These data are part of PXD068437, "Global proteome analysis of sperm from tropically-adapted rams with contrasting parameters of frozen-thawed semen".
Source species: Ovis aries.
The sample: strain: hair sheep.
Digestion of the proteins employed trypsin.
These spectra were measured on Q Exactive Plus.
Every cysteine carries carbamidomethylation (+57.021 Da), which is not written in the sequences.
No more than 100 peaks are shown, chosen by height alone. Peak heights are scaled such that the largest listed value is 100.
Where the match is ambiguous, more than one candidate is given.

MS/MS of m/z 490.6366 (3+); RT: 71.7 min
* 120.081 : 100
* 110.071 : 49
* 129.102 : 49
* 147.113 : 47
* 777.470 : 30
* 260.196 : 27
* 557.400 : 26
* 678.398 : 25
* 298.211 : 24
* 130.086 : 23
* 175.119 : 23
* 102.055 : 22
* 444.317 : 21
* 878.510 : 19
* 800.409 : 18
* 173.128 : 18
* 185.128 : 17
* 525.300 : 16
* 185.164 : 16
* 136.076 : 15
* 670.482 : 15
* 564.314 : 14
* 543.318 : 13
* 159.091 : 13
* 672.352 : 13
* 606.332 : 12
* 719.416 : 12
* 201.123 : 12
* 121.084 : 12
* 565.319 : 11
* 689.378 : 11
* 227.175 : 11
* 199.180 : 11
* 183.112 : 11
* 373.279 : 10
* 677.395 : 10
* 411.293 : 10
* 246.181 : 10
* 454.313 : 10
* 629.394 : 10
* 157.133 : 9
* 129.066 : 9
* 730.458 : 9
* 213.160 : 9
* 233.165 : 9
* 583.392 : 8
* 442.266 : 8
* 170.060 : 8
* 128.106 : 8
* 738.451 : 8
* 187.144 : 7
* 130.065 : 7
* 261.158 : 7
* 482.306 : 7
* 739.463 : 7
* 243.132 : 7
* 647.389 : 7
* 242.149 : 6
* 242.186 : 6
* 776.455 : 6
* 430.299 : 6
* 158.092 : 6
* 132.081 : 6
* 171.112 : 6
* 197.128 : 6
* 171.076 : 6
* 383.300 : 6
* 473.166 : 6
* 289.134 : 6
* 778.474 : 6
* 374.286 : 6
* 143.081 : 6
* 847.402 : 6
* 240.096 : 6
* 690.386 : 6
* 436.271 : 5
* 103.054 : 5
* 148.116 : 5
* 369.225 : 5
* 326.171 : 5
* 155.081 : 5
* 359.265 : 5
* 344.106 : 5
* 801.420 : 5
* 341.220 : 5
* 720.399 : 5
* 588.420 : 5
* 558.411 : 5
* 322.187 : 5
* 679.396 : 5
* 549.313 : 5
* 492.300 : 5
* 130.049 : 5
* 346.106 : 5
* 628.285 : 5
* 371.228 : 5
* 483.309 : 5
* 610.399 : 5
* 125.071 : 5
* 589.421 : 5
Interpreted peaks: Imm-E at 102.055 | y1-H2O at 129.102 | y1-NH3 at 130.086 | y1 at 147.113 | y1 13C at 148.116 | y3++ at 187.144 | b2 at 242.186 | y2 at 260.196 | int. LLA at 298.211 | b3 at 371.228 | y3 at 373.279 | int. LLAI at 411.293 | b4 at 442.266 | y4 at 444.317 | b5-H2O at 525.300 | b5 at 543.318 | b10++ at 549.313 | y5 at 557.400 | y6 at 670.482 | b6 at 672.352 | b7 at 800.409
Proposed sequence: KIEATEQLLAILK [secure]
Chemical formula: C67H120N16O20
Share of listed intensity explained: 31%
Bonds covered: 11 of 12
Measured neutral mass: 1468.888 Da
Order not fixed by the main ion series: K1-I2